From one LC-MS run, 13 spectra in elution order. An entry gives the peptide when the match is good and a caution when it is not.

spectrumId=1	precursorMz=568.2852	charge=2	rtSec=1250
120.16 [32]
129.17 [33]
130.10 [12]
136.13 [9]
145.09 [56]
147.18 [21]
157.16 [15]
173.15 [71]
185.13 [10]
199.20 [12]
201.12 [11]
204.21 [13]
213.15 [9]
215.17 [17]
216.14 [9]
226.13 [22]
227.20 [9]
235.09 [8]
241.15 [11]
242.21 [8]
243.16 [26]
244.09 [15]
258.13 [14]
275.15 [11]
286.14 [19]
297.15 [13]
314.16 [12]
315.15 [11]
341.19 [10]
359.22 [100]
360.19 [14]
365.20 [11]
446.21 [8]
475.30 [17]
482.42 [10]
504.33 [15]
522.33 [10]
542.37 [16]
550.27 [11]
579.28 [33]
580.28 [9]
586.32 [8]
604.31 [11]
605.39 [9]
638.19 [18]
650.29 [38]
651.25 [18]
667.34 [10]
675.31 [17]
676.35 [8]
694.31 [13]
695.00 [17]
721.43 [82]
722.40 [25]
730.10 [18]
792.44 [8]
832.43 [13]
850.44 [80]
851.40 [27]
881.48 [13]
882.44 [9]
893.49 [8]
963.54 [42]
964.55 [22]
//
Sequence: TAIQ(deam)AAGYPDK
How sure: fairly high
Modified residues: deamidation on Q4; Explained intensity: 60%; Organism: Homo sapiens; Neutral mass: 1134.556 Da
Fragment assignments: y1-H2O at 129.17, imm(Y) at 136.13, a2 at 145.09, y1 at 147.18, b2 at 173.15, a3 at 258.13, b3 at 286.14, y3-H2O at 341.19, y3 at 359.22, y3 13C at 360.19, y9^2 at 482.42, y4-H2O at 504.33, y4 at 522.33, y5 at 579.28, y5 13C at 580.28, y6 at 650.29, y6 13C at 651.25, y7 at 721.43, y7 13C at 722.40, y8-H2O at 832.43, y8 at 850.44, y8 13C at 851.40, y9 at 963.54, y9 13C at 964.55

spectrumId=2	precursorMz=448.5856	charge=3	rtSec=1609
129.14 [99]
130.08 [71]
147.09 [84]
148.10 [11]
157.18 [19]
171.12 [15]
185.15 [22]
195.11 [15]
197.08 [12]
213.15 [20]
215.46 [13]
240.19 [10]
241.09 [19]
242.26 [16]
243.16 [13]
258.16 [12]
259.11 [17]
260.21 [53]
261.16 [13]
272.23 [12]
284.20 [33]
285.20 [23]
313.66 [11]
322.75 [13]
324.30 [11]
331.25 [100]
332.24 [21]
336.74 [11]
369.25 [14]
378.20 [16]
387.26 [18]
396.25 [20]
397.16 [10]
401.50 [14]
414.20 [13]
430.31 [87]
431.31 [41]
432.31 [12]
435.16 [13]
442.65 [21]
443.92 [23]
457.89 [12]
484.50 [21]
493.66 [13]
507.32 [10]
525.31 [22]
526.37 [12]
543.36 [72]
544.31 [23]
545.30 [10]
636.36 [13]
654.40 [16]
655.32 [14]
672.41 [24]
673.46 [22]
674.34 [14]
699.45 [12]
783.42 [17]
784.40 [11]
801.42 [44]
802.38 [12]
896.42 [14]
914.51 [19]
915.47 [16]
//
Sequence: (fo)-KKEEEELVALK
How sure: very low
Other possibilities: K(fo)KEEEELVALK [very low]
Neutral mass: 1342.735 Da
Fragment assignments, taking the likeliest candidate: a1 or y1-H2O at 129.14, y1 at 147.09, b1 at 157.18, y2 at 260.21, y5^2 or b4^2 at 272.23, y3 at 331.25, y6^2 or b5^2 at 336.74, b3-H2O at 396.25, y7^2 or b6^2 at 401.50, b3 at 414.20, y4 at 430.31, p-H2O^3 at 442.65, b7^2 at 457.89, b8^2 at 507.32, b4-H2O at 525.31, y5 or b4 at 543.36, y6 or b5 at 672.41, b6 or y7 at 801.42, b7-H2O at 896.42, b7 at 914.51

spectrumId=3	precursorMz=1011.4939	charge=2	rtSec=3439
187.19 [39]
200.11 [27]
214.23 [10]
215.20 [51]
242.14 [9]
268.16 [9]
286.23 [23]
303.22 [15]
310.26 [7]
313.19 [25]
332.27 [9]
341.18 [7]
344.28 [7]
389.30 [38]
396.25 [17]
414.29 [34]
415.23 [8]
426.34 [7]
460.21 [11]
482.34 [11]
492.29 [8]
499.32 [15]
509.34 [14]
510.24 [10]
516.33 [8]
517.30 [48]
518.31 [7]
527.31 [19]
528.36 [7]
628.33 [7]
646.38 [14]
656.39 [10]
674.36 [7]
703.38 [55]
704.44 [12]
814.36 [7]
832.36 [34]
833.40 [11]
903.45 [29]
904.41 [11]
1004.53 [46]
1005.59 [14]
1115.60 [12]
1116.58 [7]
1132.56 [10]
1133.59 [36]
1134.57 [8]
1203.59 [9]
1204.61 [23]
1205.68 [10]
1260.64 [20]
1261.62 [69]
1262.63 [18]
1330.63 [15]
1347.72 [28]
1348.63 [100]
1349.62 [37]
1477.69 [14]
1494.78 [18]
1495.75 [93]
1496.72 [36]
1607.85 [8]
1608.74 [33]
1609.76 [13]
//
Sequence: TLAQLFSGAQ(deam)TAEGEGAGGGAK
How sure: fairly high
Modified residues: deamidation on Q10; Explained intensity: 84%; Organism: Homo sapiens; Neutral mass: 2020.973 Da
Fragment assignments: a2 at 187.19, y2-H2O at 200.11, b2 at 215.20, b3-H2O at 268.16, b3 at 286.23, y4 at 332.27, y5 at 389.30, b4-H2O at 396.25, b4 at 414.29, b4 13C at 415.23, y6 at 460.21, y7-H2O or a5 at 499.32, b5-H2O at 509.34, y7 at 517.30, y7 13C at 518.31, b5 at 527.31, b5 13C at 528.36, y8-H2O at 628.33, y8 at 646.38, b6-H2O at 656.39, b6 at 674.36, y9 at 703.38, y9 13C at 704.44, y10-H2O at 814.36, y10 at 832.36, y10 13C at 833.40, y11 at 903.45, y11 13C at 904.41, y12 at 1004.53, y12 13C at 1005.59, y13-H2O at 1115.60, y13 at 1133.59, y13 13C at 1134.57, y14 at 1204.61, y14 13C at 1205.68, y15 at 1261.62, y15 13C at 1262.63, y16-H2O at 1330.63, y16 at 1348.63, y16 13C at 1349.62, y17-H2O at 1477.69, y17 at 1495.75, y17 13C at 1496.72, y18 at 1608.74, y18 13C at 1609.76

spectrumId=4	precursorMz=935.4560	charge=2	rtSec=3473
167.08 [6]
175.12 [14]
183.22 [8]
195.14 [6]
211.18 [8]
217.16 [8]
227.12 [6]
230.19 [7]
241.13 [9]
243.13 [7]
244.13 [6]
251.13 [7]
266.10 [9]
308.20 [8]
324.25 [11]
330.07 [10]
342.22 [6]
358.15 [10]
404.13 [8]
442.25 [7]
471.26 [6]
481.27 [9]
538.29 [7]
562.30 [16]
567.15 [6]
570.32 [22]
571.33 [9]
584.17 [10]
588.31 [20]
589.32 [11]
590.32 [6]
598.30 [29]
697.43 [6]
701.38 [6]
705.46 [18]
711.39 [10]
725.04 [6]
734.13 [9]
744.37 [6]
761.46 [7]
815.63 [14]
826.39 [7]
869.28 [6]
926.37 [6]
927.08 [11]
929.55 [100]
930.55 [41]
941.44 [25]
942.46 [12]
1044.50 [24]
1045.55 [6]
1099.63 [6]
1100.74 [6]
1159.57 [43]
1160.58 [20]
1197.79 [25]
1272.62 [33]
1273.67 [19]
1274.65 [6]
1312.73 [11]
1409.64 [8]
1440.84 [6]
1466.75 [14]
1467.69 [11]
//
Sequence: (fo)-IVYGHLDDPASQEIER
How sure: medium
Neutral mass: 1868.897 Da
Fragment assignments: y1 at 175.12, b2 at 241.13, b3 at 404.13, b8^2 at 471.26, a5 at 570.32, b5 at 598.30, y12^2 at 705.46, b6 at 711.39, y13-H2O^2 at 725.04, y13^2 at 734.13, y6-NH3 at 744.37, y6 at 761.46, y14^2 at 815.63, b7 at 826.39, p-H2O^2 at 926.37, y8 at 929.55, y8 13C at 930.55, b8 at 941.44, b8 13C at 942.46, y9 at 1044.50, y9 13C at 1045.55, y10 at 1159.57, y10 13C at 1160.58, y11 at 1272.62, y11 13C at 1273.67, y12 at 1409.64, y13 at 1466.75, y13 13C at 1467.69

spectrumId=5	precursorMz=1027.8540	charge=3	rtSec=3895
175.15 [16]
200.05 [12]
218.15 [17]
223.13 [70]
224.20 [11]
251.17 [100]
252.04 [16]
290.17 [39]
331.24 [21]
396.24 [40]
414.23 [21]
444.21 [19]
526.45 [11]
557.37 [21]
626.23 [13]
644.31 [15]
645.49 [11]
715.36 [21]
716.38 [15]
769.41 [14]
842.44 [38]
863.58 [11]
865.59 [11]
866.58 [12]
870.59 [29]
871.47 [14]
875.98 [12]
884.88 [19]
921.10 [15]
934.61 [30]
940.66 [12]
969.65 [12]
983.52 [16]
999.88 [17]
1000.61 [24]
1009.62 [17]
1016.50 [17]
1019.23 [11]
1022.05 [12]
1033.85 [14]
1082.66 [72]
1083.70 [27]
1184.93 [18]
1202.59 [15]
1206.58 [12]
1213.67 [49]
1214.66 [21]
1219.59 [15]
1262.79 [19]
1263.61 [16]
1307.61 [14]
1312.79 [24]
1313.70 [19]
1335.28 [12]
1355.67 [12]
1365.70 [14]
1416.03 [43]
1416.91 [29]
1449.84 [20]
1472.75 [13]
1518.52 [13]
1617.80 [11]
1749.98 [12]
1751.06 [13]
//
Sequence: HLYTEAWDADKTSIHVMPDTPDILLAK isolated at M+1
How sure: high
Modified residues: none; Explained intensity: 64%; Organism: Homo sapiens; Neutral mass: 3080.540 Da (M+1 peak)
Fragment assignments: y2 at 218.15, a2 at 223.13, b2 at 251.17, y3 at 331.24, b3-H2O at 396.24, b3 at 414.23, y4 at 444.21, y5 at 557.37, b5-H2O at 626.23, b5 at 644.31, b6 at 715.36, y7 at 769.41, b22^3 at 842.44, y8 at 870.59, y8 13C at 871.47, y16^2 or b15-H2O^2 at 875.98, b15^2 at 884.88, b16^2 at 934.61, b17^2 at 999.88, b8 at 1016.50, y10 at 1082.66, y10 13C at 1083.70, b10 at 1202.59, y11 at 1213.67, y11 13C at 1214.66, y22^2 at 1219.59, b22^2 at 1262.79, y12 at 1312.79, y12 13C at 1313.70, y25^2 at 1416.03, y13 at 1449.84

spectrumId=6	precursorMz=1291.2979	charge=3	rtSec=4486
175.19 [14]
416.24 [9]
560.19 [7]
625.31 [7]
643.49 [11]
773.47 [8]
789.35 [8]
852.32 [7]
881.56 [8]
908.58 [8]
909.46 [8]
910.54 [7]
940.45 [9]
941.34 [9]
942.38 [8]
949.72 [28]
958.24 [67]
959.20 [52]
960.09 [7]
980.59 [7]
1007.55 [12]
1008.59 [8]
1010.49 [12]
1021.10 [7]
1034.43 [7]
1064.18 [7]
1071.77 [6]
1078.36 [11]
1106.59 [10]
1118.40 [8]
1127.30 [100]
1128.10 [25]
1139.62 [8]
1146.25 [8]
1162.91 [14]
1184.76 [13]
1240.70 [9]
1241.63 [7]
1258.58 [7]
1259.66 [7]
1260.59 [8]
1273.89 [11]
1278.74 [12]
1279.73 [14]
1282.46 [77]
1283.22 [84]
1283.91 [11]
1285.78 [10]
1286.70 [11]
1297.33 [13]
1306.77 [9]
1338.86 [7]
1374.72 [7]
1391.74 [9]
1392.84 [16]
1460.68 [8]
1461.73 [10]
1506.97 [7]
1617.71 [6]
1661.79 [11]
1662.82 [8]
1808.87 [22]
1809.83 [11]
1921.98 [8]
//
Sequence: LLEEDDHYMIN(deam)EDQQGGHQLIITAVVPADMGVYR isolated at M+1
How sure: low
Other possibilities: LLEEDDHYMINEDQQGGHQLIITAVVPADMGVYR isolated at M+2 [very low]; LLEEDDHYMINEDQQGGHQ(deam)LIITAVVPADMGVYR isolated at M+1 [very low]; LLEEDDHYMINEDQ(deam)QGGHQLIITAVVPADMGVYR isolated at M+1 [very low]
Organism: Homo sapiens; Neutral mass: 3870.872 Da (M+1 peak)
Fragment assignments, taking the likeliest candidate: y1 at 175.19, y5 at 625.31, b7 at 852.32, y8 at 908.58, y9 at 1007.55, y9 13C at 1008.59, b27^3 at 1021.10, y10 at 1106.59, y21^2 at 1127.30, y22^2 at 1184.76, b10 at 1259.66, y12-H2O at 1260.59, y12 at 1278.74, b22^2 at 1297.33, y24^2 at 1306.77, b23-H2O^2 at 1338.86, y13 at 1391.74, y15 at 1617.71

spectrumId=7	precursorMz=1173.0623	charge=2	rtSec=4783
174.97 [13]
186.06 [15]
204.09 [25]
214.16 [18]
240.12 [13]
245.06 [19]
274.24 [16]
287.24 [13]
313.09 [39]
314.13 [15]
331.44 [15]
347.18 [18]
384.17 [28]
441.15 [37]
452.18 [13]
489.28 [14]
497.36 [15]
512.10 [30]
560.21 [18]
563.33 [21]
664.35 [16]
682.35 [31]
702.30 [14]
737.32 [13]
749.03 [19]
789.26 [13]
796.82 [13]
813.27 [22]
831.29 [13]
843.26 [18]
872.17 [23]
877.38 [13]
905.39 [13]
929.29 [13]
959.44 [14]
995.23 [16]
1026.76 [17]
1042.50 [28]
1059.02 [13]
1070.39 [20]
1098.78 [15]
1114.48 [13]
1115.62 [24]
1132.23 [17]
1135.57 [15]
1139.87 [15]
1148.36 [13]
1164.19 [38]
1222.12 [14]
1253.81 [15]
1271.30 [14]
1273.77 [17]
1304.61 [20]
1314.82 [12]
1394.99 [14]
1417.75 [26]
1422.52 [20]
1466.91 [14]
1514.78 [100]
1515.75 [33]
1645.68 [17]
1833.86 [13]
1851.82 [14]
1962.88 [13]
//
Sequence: (fo)-FHAGASTMPLSFGVTPYGYASR
How sure: fairly high
Modified residues: formylation on the N-terminus; Explained intensity: 44%; Organism: Homo sapiens; Neutral mass: 2344.110 Da
Fragment assignments: y1 at 174.97, y2-NH3 at 245.06, b2 at 313.09, b3 at 384.17, b4 at 441.15, b5 at 512.10, b7-H2O at 682.35, y14-H2O^2 at 749.03, b8-H2O or y7 at 813.27, b8 at 831.29, b20^2 at 1042.50, y10 at 1070.39, p-H2O^2 at 1164.19, y12 at 1304.61, y13 at 1417.75, y14 at 1514.78, y14 13C at 1515.75, y15 at 1645.68, y17 at 1833.86

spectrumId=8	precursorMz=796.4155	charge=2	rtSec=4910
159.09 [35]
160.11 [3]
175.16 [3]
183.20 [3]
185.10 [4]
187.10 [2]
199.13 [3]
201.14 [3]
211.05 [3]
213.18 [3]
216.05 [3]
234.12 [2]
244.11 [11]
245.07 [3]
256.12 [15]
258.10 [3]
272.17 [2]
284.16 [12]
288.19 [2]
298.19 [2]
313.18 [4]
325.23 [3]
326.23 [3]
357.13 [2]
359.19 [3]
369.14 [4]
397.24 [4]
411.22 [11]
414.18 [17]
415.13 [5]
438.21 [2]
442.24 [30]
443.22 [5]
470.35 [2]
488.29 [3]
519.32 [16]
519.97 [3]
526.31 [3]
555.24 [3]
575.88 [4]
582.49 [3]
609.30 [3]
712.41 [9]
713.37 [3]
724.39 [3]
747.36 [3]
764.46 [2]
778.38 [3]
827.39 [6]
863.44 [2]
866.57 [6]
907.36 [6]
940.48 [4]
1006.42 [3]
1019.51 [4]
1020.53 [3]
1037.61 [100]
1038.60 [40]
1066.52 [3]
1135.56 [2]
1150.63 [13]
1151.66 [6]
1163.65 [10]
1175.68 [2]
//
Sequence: (fo)-GIGWIPLDSVDHVR
How sure: fairly high
Modified residues: formylation on the N-terminus; Explained intensity: 71%; Organism: Homo sapiens; Neutral mass: 1590.816 Da
Fragment assignments: imm(W) at 159.09, y1 at 175.16, b2 at 199.13, b3 at 256.12, y3 at 411.22, a4 or y7^2 at 414.18, b4 at 442.24, b4 13C at 443.22, y9^2 at 519.32, y4 at 526.31, b5 at 555.24, y10^2 at 575.88, y6 at 712.41, y6 13C at 713.37, b7-H2O at 747.36, y7 at 827.39, y8 at 940.48, y9-H2O at 1019.51, y9 at 1037.61, y9 13C at 1038.60, b10 at 1066.52, y10 at 1150.63, y10 13C at 1151.66, b11-H2O at 1163.65

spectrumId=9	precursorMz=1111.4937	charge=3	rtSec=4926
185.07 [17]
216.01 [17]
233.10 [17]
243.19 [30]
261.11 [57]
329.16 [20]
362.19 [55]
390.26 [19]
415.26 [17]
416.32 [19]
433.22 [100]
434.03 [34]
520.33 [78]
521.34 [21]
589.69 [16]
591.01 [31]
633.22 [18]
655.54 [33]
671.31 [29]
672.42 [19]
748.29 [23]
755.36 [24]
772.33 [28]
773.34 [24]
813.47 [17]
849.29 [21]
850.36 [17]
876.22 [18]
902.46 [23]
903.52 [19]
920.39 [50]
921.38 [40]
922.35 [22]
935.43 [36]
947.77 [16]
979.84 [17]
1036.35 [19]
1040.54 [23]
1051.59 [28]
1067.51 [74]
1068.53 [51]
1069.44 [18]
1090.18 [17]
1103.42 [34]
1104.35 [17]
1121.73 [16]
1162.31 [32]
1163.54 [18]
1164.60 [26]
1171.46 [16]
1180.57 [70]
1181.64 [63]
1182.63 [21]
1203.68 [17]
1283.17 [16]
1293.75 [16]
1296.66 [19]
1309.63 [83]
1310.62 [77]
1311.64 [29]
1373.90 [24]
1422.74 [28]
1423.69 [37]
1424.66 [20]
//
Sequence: FSFHDNTAFLEISQLEGTDSGTYTC(triox)SATNK
How sure: fairly high
Modified residues: trioxidation on C25; Explained intensity: 58%; Organism: Homo sapiens; Neutral mass: 3331.459 Da
Fragment assignments: y2-H2O at 243.19, y2 at 261.11, y3 at 362.19, y4-H2O at 415.26, y4-NH3 or b7-H2O^2 at 416.32, y4 at 433.22, y4 13C at 434.03, y5 at 520.33, y5 13C at 521.34, b10^2 or y11^2 at 591.01, b11^2 at 655.54, y6 at 671.31, b6 at 748.29, y7-NH3 or b13^2 at 755.36, y7 at 772.33, b7 at 849.29, b15^2 at 876.22, b8-H2O at 902.46, b8 at 920.39, y8 at 935.43, y9 at 1036.35, b9 at 1067.51, b9 13C at 1068.53, b10 or y11 at 1180.57, b11 at 1309.63, b11 13C at 1310.62, b12 at 1422.74

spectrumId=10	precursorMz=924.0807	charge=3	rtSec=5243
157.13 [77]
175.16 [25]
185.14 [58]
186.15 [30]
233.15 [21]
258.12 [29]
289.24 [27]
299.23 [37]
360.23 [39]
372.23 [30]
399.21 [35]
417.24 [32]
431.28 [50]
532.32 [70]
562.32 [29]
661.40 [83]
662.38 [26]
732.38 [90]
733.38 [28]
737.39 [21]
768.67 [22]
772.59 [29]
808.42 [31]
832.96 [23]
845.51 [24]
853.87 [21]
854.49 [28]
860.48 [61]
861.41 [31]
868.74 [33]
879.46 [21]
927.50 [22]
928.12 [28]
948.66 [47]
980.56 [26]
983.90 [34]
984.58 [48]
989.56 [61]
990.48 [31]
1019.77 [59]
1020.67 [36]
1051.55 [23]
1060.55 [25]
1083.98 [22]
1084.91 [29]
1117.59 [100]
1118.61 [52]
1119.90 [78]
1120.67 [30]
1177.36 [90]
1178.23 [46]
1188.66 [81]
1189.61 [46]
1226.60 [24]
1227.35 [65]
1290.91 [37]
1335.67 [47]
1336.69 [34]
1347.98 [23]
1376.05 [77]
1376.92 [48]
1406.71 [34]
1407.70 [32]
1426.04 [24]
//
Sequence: AIMTYVSC(triox)FYHAFAGAEQAETAANR
How sure: fairly high
Modified residues: trioxidation on C8; Explained intensity: 59%; Neutral mass: 2769.220 Da
Fragment assignments: a2 or y1-H2O at 157.13, y1 at 175.16, b2 at 185.14, y2 at 289.24, y3 at 360.23, b4-H2O at 399.21, b4 at 417.24, y4 at 431.28, y5 at 532.32, b5-H2O at 562.32, y6 at 661.40, y6 13C at 662.38, y7 at 732.38, y7 13C at 733.38, y15^2 at 772.59, y16^2 at 853.87, y8 at 860.48, y8 13C at 861.41, y17^2 at 927.50, y9 at 989.56, y9 13C at 990.48, y10 at 1060.55, y11 at 1117.59, y11 13C at 1118.61, b20^2 at 1119.90, y21^2 at 1177.36, y12 at 1188.66, y12 13C at 1189.61, y13 at 1335.67, y13 13C at 1336.69, y14 at 1406.71, y14 13C at 1407.70

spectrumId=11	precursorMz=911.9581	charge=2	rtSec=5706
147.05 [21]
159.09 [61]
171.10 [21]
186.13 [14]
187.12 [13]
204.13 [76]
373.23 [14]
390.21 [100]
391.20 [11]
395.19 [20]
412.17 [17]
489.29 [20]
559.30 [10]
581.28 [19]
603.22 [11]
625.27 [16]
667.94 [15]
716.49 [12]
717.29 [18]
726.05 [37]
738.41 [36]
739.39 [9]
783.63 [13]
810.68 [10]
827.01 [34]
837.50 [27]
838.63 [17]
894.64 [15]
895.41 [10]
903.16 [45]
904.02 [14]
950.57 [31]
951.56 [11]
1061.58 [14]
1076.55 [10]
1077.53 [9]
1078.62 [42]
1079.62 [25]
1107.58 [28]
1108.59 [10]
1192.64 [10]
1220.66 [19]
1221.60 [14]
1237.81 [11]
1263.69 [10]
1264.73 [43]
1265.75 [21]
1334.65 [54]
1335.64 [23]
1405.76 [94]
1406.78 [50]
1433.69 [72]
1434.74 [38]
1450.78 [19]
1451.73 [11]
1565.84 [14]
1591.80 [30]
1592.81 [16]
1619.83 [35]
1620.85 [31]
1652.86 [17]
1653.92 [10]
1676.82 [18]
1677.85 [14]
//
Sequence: no reliable match
Neutral mass: 1821.902 Da

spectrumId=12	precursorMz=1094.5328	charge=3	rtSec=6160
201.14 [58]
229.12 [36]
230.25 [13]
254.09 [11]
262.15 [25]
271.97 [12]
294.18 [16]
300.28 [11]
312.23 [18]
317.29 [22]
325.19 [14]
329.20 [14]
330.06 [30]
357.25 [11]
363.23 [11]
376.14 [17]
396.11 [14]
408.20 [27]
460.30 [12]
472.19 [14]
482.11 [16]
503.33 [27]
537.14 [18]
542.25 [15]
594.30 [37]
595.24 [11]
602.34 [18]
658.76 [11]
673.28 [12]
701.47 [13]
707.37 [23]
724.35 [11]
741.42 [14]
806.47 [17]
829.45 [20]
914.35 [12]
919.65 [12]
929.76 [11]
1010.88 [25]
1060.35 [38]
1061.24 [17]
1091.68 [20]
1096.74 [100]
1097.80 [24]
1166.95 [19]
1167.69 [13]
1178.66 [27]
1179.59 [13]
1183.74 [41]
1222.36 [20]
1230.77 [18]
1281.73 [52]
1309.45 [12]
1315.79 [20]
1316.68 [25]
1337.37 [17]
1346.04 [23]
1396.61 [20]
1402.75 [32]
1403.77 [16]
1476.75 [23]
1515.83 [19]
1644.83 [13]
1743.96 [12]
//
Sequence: DLTC(cam)TETQN(deam)VVFEVELSHSGIDVLWNFK
How sure: low
Other possibilities: DLTC(cam)TETQ(deam)NVVFEVELSHSGIDVLWNFK [very low]; DLTC(cam)TETQNVVFEVELSHSGIDVLWNFK isolated at M+1 [very low]
Organism: Homo sapiens; Neutral mass: 3280.577 Da
Fragment assignments, taking the likeliest candidate: a2 at 201.14, b2 at 229.12, y2 at 294.18, b3-H2O at 312.23, b3 at 330.06, y3 at 408.20, b4-H2O at 472.19, y4 at 594.30, y4 13C at 595.24, y5 at 707.37, y6 at 806.47, y17^2 at 1010.88, y18^2 at 1060.35, y9 at 1091.68, y20^2 at 1166.95, y10 at 1178.66, y10 13C at 1179.59, y21-H2O^2 at 1222.36, y22^2 at 1281.73, y11 at 1315.79, y23-H2O^2 at 1337.37, y23^2 at 1346.04, y24^2 at 1396.61, y12 at 1402.75, y12 13C at 1403.77, y25^2 at 1476.75, y13 at 1515.83, y14 at 1644.83, y15 at 1743.96

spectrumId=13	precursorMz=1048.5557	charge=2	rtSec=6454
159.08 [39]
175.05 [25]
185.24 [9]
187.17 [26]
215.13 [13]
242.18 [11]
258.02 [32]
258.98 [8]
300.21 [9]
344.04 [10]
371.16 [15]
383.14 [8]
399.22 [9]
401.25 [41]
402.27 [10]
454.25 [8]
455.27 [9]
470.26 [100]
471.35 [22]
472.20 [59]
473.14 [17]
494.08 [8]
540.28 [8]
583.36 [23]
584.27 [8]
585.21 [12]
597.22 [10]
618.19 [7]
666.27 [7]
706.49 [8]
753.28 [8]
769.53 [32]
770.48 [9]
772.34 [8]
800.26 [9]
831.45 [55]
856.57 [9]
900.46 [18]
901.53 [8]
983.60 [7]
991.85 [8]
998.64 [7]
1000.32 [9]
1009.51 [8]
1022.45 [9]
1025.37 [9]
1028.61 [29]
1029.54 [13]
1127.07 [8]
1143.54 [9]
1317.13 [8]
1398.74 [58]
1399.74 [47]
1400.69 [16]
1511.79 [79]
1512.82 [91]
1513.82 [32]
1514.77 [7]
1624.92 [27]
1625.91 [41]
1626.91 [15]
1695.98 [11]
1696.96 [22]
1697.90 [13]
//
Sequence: TLWAILD(-h2o)GTDQMWLPVVR
How sure: low
Other possibilities: TLWAILDGT(-h2o)DQMWLPVVR [very low]; TLWAILDGTD(-h2o)QMWLPVVR [very low]
Organism: Homo sapiens; Neutral mass: 2095.097 Da
Fragment assignments, taking the likeliest candidate: imm(W) at 159.08, y1 at 175.05, a2 at 187.17, b2 at 215.13, b3-H2O at 383.14, b3 at 401.25, b3 13C at 402.27, b4-H2O at 454.25, y4 at 470.26, y4 13C at 471.35, b4 at 472.20, b4 13C at 473.14, y5 at 583.36, y5 13C at 584.27, b5 at 585.21, y6 at 769.53, y6 13C at 770.48, y7 at 900.46, y7 13C at 901.53, y8 at 1028.61, y8 13C at 1029.54, y9 at 1143.54, y12 at 1398.74, y12 13C at 1399.74, y13 at 1511.79, y13 13C at 1512.82, y14 at 1624.92, y15 at 1695.98

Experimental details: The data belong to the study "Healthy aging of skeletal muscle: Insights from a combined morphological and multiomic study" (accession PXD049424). Species sampled: Homo sapiens. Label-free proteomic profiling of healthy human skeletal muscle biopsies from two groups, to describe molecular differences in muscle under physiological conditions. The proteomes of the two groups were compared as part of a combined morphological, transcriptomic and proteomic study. Sample details: material: skeletal muscle biopsy; clinical group: healthy (no neuromuscular disorder); extract: whole tissue protein lysate, tryptic digest. Digestion enzyme: trypsin. Instrument: Orbitrap Fusion Lumos (fragmentation by HCD). Fragment masses are of low resolution, good to about 0.5 m/z.